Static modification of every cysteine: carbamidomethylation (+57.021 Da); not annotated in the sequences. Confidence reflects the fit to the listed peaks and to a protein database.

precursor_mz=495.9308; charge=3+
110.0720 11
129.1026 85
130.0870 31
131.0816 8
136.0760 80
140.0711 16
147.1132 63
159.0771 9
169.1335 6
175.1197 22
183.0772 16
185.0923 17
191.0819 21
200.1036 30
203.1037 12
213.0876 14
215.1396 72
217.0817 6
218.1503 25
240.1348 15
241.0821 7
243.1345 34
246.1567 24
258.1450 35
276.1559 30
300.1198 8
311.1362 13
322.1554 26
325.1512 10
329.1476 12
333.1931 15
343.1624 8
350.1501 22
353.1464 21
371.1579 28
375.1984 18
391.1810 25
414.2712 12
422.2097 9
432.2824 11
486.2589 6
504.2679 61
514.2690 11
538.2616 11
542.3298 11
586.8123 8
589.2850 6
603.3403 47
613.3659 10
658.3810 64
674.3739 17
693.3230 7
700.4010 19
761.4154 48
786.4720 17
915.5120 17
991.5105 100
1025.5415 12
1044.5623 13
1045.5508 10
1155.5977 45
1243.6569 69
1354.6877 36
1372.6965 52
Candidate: IEAQEEKPETLAK
Confidence in the match: very strong, 99%
Other possibilities: none
Modifications: none
Chemical formula: C64H108N16O24
Matched intensity: 42%
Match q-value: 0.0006
From protein: Uncharacterized protein (SMACR_03978, A0A8S9A0S3)
Organism: Sordaria macrospora
Order not shown by the fragments: P8-E9, T10-L11
Assigned peaks: {"y1": 147.1132, "y2": 218.1503, "y4": 432.2824, "y6": 658.3810, "y7": 786.4720, "y8": 915.5120, "y9": 1044.5623, "y10(2+)": 586.8123, "y11": 1243.6569, "y12": 1372.6965, "b2": 243.1345, "y1-H2O": 129.1026, "y1-NH3": 130.0870, "y4-H2O": 414.2712, "y9-NH3(2+)": 514.2690, "y10-NH3": 1155.5977, "y12-H2O": 1354.6877, "a2": 215.1396, "int EAQ-H2O": 311.1362, "int EAQ": 329.1476}

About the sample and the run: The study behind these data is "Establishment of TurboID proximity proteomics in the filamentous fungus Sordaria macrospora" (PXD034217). Material from Sordaria macrospora was analysed. Recorded for this sample: material: mycelium; medium: Sordaria Westergaard's medium with 50 nM biotin and 40 mg/L arginine; time: 4 days growth; treatment: biotin boost 10 µM, 30 min; extract: biotin affinity purification (Strep-Tactin). The enzyme used for digestion was trypsin. Data were collected on Q Exactive HF. Fragments with a clear isotope pattern were recalculated as singly charged ions.